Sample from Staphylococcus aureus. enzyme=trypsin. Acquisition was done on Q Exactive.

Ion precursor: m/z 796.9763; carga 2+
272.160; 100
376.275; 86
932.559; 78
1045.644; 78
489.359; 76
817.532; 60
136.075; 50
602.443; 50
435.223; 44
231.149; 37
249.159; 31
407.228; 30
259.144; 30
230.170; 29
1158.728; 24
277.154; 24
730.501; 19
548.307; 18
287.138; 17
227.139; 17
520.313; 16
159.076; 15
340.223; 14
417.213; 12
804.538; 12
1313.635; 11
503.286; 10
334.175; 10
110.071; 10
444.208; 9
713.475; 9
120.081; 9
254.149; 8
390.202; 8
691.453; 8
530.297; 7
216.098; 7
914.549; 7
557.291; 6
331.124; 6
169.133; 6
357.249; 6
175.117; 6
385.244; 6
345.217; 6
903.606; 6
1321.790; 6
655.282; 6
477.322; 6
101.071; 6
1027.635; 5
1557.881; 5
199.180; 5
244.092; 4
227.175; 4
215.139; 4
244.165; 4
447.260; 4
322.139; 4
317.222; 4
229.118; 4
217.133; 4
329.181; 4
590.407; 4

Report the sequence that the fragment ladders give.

Given a precursor m/z of 796.9763 and a charge of 2+, the neutral mass equals 1591.938 Da.

Start at 19.018 (water plus a proton) and follow the y series from the C-terminus:
y1 376.275: +357.257 = K(+229.16)
y2 489.359: +113.084 = L/I
y3 602.443: +113.084 = L/I
y4 730.501: +128.058 = Q
y5 817.532: +87.031 = S
y6 932.559: +115.027 = D
y7 1045.644: +113.085 = L/I
y8 1158.728: +113.084 = L/I
y9 1321.790: +163.062 = Y
From the last y ion to the whole peptide (MH+): 271.16 = a gap, left open

b ions: N-terminus first, starting mass one proton (1.007):
b2 159.076: +158.069 = a mass that would fit A + S, or G + T
b3 272.160: +113.084 = L/I
b4 435.223: +163.063 = Y
b5 548.307: +113.084 = L/I

These singly charged ions give only part of the sequence: [158.069]LYLLDSQLLK[TMT6plex]. Each L may be isoleucine.

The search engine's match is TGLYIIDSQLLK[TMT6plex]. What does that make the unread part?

158.069 = TG (calculated 158.069)
Whole peptide: calculated 1591.939 Da, measured 1591.938.

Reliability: 99%
Peaks accounted for:
272.16 → b3+
376.28 → y1+
932.56 → y6+
1045.64 → y7+
489.36 → y2+
817.53 → y5+
136.08 → Imm-Y
602.44 → y3+
435.22 → b4+
249.16 → internal LY-CO
407.23 → a4+
230.17 → tag ion
1158.73 → y8+
277.15 → internal LY
730.50 → y4+
548.31 → b5+
520.31 → a5+
159.08 → b2+
417.21 → b4-H2O+
334.18 → internal GLY
444.21 → internal IDSQ
713.48 → y4-NH3+
254.15 → b3-H2O+
530.30 → b5-H2O+
216.10 → internal SQ
914.55 → y6-H2O+
331.12 → internal DSQ
1321.79 → y9+
101.07 → Imm-Q
1027.64 → y7-H2O+
199.18 → internal II-CO
227.18 → internal II
244.17 → a3+
447.26 → internal GLYI
229.12 → internal ID
329.18 → internal SQL